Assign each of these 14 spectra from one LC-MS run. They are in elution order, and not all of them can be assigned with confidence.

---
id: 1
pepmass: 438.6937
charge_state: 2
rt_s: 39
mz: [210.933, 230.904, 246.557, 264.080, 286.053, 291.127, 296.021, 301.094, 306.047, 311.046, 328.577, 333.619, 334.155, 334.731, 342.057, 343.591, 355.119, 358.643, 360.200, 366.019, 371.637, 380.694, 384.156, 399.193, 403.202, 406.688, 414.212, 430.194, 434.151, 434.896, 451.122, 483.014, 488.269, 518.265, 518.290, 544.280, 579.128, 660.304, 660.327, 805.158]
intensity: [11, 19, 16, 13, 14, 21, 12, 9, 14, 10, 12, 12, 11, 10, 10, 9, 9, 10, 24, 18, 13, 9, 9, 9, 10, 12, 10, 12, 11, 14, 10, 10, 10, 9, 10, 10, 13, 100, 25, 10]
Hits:
1) DTGDQANR (prob. 0.80)
2) none of these (prob. 0.20)
Labelled peaks:
360.200  y3
660.304  y6

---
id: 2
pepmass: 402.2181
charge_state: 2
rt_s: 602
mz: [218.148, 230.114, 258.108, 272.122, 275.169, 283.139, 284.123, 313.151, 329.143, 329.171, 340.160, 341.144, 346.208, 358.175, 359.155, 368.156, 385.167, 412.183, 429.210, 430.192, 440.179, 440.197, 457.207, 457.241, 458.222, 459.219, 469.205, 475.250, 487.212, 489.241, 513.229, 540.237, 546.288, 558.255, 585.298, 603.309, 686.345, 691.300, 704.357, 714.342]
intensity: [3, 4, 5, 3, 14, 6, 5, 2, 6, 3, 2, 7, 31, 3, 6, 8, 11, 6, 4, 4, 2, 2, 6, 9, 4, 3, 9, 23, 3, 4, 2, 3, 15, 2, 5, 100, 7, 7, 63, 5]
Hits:
1) VTGAEAGAK (prob. 0.99)
Calculated monoisotopic mass: 802.4185 Da | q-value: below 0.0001 | Residues the ladder does not order: A8-K9
Labelled peaks:
218.148  y2
230.114  int(TGA)
258.108  int(GAE)
272.122  int(AEA)
275.169  y3
329.143  int(GAEA)
346.208  y4
359.155  int(TGAE)
457.241  y5-H2O
458.222  b5
475.250  y5
546.288  y6
585.298  y7-H2O
603.309  y7
686.345  y8-H2O
704.357  y8

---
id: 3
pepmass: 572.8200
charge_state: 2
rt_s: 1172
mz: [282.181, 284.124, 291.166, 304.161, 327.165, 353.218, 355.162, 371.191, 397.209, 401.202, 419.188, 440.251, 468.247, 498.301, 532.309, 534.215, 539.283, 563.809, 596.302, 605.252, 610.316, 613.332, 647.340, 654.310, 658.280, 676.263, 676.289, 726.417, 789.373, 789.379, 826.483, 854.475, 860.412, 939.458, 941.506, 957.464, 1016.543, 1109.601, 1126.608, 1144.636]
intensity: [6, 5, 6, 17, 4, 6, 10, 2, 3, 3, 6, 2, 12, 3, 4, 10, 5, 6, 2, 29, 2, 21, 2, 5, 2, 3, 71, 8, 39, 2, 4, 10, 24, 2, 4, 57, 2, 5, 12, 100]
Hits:
1) RVLEDIQSGK (prob. 0.90)
Calculated monoisotopic mass: 1143.6248 Da | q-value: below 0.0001 | Residues the ladder does not order: R1-E4, G9-K10
Labelled peaks:
291.166  y3
498.301  b4
532.309  y5
563.809  parent-H2O^2
596.302  b5-NH3
613.332  b5
647.340  y6
726.417  b6
826.483  a7
854.475  b7
941.506  b8
1144.636  parent
Probable co-eluting peptide: ADPALAADDER/2 at m/z 572.27, with b3 284.124, y2 304.161, b4 355.162, y3 419.188, b5 468.247, y4 534.215, b6 539.283, y5 605.252, b7 610.316, y6 676.289, y7 789.373, y8 860.412, y9 957.464

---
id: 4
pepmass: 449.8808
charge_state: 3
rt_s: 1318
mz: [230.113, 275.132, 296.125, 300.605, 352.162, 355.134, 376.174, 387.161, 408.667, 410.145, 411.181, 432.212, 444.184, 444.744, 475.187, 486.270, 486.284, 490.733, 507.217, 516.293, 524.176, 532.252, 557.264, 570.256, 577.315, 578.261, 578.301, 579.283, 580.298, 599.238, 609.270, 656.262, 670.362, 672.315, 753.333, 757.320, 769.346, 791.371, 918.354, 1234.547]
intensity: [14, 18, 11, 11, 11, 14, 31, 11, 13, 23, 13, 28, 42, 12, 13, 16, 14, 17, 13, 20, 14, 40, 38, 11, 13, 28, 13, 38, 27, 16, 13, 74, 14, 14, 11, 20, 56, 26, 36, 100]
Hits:
1) LGDRDPDFDAAR (prob. 0.90)
Calculated monoisotopic mass: 1346.6215 Da | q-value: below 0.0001 | Residues the ladder does not order: G2-D5, P6-D7, D9-R12
Labelled peaks:
376.174  b7-H2O^2
387.161  int(DRD)
432.212  y4
444.184  int(GDRD)
507.217  b9-H2O^2
557.264  b5
578.261  b11-H2O^2
579.283  y5
609.270  y11-NH3^2
769.346  b7
791.371  y7
1234.547  y11

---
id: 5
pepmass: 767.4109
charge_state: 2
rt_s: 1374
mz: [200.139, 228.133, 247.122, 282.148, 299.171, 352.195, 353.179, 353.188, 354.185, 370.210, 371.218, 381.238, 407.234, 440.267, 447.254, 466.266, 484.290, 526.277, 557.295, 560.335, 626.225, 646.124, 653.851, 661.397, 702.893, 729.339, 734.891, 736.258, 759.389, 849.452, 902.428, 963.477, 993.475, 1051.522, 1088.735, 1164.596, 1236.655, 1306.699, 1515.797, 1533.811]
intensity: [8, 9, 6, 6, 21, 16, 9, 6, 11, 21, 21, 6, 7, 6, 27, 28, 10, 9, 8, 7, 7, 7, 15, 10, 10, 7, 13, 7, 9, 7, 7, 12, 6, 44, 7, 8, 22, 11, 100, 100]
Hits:
1) QVAAISDTSTLKDGK (prob. 0.99)
Calculated monoisotopic mass: 1532.8046 Da | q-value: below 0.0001 | Residues the ladder does not order: Q1-V2, S6-D7, T8-S9, K12-K15
Labelled peaks:
200.139  a2
228.133  b2
282.148  b3-NH3
299.171  b3
352.195  b4-H2O
353.179  b4-NH3
370.210  b4
447.254  y4
466.266  b5-NH3
526.277  y10^2
560.335  y5
653.851  y13^2
661.397  y6
849.452  y8
1051.522  y10
1164.596  y11
1306.699  y13
1533.811  parent

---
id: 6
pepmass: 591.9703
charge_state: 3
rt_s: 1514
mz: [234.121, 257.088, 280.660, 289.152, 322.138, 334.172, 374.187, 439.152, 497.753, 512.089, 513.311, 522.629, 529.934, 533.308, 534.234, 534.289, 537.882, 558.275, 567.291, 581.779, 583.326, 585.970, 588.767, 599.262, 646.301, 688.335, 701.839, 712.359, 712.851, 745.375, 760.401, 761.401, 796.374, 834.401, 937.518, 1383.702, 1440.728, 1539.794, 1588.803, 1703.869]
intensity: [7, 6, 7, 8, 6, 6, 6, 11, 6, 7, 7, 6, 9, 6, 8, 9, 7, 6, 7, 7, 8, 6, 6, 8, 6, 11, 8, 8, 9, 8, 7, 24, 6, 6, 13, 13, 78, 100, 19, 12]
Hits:
1) AYVGSFNFKGGDQQKK (prob. 0.90)
Calculated monoisotopic mass: 1772.8846 Da | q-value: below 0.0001 | Residues the ladder does not order: A1-Y2, S5-K9, G10-K16
Labelled peaks:
334.172  b3
585.970  parent-H2O^3
712.359  y13-NH3^2
760.401  y7
761.401  y14-H2O^2
1383.702  y12
1440.728  y13
1539.794  y14

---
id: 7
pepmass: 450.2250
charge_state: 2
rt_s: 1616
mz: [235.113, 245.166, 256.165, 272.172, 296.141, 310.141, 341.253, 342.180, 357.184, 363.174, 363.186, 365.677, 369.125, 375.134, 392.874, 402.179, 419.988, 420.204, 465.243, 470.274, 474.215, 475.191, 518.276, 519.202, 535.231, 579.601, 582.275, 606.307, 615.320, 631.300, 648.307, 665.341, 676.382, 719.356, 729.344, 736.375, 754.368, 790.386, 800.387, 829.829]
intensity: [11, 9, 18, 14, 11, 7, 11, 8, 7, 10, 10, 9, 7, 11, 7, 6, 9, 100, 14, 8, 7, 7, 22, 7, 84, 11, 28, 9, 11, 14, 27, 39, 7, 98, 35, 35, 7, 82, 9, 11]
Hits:
1) VAFYM(ox)PR (prob. 0.90)
Calculated monoisotopic mass: 898.4371 Da | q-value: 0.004 | Residues the ladder does not order: Y4-M5, P6-R7
Labelled peaks:
272.172  y2
402.179  y3-NH3
518.276  y4-CH4SO
582.275  y4
665.341  y5-CH4SO
729.344  y5
736.375  y6-CH4SO
800.387  y6

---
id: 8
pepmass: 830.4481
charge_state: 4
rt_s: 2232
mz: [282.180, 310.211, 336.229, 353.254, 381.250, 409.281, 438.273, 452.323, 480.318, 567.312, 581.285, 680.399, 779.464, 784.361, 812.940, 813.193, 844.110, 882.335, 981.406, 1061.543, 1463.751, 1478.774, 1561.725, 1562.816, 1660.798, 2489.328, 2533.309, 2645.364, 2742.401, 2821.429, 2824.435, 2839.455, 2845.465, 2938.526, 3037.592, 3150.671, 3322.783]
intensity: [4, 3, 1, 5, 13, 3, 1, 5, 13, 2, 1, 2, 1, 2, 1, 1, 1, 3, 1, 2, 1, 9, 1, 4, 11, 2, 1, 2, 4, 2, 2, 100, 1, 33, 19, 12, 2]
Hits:
1) APLVVPPDYALRPPAPGEPRPQELQPESAAR (prob. 0.90)
Calculated monoisotopic mass: 3317.7521 Da | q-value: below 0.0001 | Residues the ladder does not order: A1-P2, Y9-E18, P19-R31
Labelled peaks:
282.180  b3
310.211  int(PLV)
353.254  a4
381.250  b4
409.281  int(PLVV)
452.323  a5
480.318  b5
844.110  y23^3
1478.774  y13
2645.364  y24
2742.401  y25
2821.429  y26-H2O
2839.455  y26
2938.526  y27
3037.592  y28
3150.671  y29

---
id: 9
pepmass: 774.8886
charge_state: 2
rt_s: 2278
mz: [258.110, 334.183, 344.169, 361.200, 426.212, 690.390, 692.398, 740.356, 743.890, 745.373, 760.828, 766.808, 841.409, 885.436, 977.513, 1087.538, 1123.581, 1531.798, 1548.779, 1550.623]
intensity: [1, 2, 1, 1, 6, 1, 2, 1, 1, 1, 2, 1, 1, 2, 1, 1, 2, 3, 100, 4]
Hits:
1) GRPDQAALFMTWR (prob. 0.90)
Calculated monoisotopic mass: 1547.7667 Da | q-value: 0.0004 | Residues the ladder does not order: G1-D4, Q5-L8, F9-M10, W12-R13
Labelled peaks:
344.169  y2-NH3
361.200  y2
426.212  b4
740.356  y5
977.513  y8-H2O
1087.538  b10
1123.581  y9
1548.779  parent

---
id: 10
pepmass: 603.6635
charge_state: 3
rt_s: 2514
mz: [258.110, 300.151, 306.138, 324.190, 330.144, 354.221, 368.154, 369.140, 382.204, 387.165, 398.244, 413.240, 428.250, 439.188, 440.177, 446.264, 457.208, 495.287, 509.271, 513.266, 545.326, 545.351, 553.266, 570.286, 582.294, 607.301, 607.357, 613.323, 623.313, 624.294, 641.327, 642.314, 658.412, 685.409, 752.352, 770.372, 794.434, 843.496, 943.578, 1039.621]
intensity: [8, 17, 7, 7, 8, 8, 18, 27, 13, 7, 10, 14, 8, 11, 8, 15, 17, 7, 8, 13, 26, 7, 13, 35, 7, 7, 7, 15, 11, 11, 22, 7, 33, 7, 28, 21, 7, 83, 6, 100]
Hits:
1) QAADALAEPVGQIVEAVK (prob. 0.90)
Calculated monoisotopic mass: 1807.9680 Da | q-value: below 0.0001 | Residues the ladder does not order: Q1-A5, P9-V10, G11-Q12, E15-K18
Labelled peaks:
258.110  int(AAD)
368.154  b4-H2O
369.140  b4-NH3
398.244  int(VGQI)
413.240  y8-H2O^2
428.250  y4-H2O
439.188  b5-H2O
440.177  b5-NH3
446.264  y4
457.208  b5
545.326  y5
553.266  b6-NH3
570.286  b6
623.313  b7-H2O
624.294  b7-NH3
641.327  b7
658.412  y6
752.352  b8-H2O
770.372  b8
843.496  y8
1039.621  y10

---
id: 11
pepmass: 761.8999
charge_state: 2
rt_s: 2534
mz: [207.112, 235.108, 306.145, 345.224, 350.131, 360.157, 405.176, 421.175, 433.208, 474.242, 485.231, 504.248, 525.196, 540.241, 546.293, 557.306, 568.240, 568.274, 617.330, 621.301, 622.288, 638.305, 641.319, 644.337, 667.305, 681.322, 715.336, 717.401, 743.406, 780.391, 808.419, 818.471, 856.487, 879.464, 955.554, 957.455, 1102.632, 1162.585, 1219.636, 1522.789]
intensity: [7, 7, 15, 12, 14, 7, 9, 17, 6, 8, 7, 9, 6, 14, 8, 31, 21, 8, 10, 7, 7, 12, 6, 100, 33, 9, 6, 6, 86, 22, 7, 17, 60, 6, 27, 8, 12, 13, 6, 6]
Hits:
1) AYADFVLVSPDLGR (prob. 0.50)
2) AYADFVLVSPDIGR (prob. 0.50)
The sequence fits with Ile and with Leu.
Labelled peaks for the leading candidate:
207.112  a2
235.108  b2
306.145  b3
345.224  y3
421.175  b4
433.208  int(ADFV)
557.306  y5
568.240  b5
644.337  y6
667.305  b6
743.406  y7
780.391  b7
856.487  y8
879.464  b8
955.554  y9
1102.632  y10
1522.789  parent

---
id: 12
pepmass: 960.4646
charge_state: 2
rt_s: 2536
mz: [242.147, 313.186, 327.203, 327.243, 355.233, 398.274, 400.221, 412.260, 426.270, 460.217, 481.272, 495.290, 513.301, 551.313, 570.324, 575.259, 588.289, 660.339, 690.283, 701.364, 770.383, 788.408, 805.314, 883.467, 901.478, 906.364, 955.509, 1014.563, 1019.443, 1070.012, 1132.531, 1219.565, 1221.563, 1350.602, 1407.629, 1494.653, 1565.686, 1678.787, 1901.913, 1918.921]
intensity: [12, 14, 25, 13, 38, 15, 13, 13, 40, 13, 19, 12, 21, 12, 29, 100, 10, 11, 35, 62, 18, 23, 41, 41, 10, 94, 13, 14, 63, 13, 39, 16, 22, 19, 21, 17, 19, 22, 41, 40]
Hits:
1) AAVLASGMSLITDDPMDGR (prob. 0.99)
Calculated monoisotopic mass: 1918.9128 Da | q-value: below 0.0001 | Residues the ladder does not order: A1-V3, P15-R19
Labelled peaks:
242.147  b3
355.233  b4
398.274  a5
426.270  b5
495.290  b6-H2O
513.301  b6
570.324  b7
575.259  y5
690.283  y6
701.364  b8
770.383  b9-H2O
805.314  y7
883.467  b10-H2O
901.478  b10
906.364  y8
1014.563  b11
1019.443  y9
1132.531  y10
1219.565  y11
1350.602  y12
1407.629  y13
1494.653  y14
1565.686  y15
1678.787  y16

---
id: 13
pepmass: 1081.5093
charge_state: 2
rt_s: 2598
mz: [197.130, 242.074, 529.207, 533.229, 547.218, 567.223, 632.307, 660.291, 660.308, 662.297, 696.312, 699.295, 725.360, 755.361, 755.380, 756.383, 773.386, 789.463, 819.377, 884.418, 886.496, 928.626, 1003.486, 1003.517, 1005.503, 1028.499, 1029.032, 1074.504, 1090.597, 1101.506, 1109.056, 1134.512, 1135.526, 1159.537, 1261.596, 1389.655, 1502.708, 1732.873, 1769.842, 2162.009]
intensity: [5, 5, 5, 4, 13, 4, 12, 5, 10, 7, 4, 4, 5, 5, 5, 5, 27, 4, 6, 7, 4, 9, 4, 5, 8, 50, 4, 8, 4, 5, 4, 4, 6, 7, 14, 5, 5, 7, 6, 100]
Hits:
1) GC(cam)DITLIETMPLGEVDQDR (prob. 0.90)
Calculated monoisotopic mass: 2161.0031 Da | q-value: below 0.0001 | Residues the ladder does not order: G1-T5, E8-T9, P11-E14, D16-R19
Labelled peaks:
529.207  b5-H2O
533.229  y4
547.218  b5
632.307  y5
660.308  b6
755.380  b7-H2O
773.386  b7
884.418  b8-H2O
1003.486  b9
1028.499  y9
1134.512  b10
1159.537  y10
1389.655  y12
1502.708  y13
2162.009  parent

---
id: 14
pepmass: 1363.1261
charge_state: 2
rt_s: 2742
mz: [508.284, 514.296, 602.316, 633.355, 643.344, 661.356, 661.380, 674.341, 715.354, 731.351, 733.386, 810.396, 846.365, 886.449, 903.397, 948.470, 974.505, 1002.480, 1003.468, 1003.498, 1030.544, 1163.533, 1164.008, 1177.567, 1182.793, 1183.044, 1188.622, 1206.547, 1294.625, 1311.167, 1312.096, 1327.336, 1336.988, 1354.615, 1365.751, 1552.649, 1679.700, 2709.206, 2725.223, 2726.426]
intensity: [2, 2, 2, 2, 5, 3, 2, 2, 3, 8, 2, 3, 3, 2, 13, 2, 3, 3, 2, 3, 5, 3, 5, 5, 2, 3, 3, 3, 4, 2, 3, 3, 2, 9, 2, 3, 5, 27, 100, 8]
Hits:
1) DTIALFADTVEDNNGFVGDPDWTGR (prob. 0.90)
Calculated monoisotopic mass: 2724.2304 Da | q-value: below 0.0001 | Residues the ladder does not order: D1-L5, A7-T9, V10-N14, G15-F16, P20-R25
Labelled peaks:
514.296  b5
643.344  b6-H2O
661.356  b6
731.351  y6
846.365  y7
903.397  y8
948.470  b9
1002.480  y9
1206.547  y11
1354.615  parent-NH3^2

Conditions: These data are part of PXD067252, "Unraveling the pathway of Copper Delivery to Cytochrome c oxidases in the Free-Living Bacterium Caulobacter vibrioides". Sample origin: Caulobacter vibrioides NA1000. enzyme=trypsin. The spectra were recorded on timsTOF Pro.